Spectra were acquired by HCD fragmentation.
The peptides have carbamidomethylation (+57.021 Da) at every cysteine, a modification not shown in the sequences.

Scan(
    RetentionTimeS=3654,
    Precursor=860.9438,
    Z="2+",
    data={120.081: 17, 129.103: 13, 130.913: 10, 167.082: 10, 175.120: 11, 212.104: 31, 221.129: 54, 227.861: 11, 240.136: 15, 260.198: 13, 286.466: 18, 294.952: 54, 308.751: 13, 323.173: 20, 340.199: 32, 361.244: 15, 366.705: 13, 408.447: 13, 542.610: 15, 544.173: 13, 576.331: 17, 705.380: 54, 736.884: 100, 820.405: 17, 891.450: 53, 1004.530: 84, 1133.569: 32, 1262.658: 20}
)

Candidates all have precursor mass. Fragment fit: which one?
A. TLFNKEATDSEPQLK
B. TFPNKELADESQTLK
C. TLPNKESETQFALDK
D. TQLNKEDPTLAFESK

Choose B, TFPNKELADESQTLK. Count the b and y ions that match: 1 for A, 9 for B, 0 for C and 0 for D.

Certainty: 99%
Annotation: y(13)^2 = 736.88, y(9) = 1004.53, y(6) = 705.38, a(2) = 221.13, y(8) = 891.45, y(10) = 1133.57, int PNK = 340.20, int PN = 212.10, y(5) = 576.33, y(7) = 820.41, imm. F = 120.08, y(3) = 361.24, y(1)-H2O = 129.10, y(2) = 260.20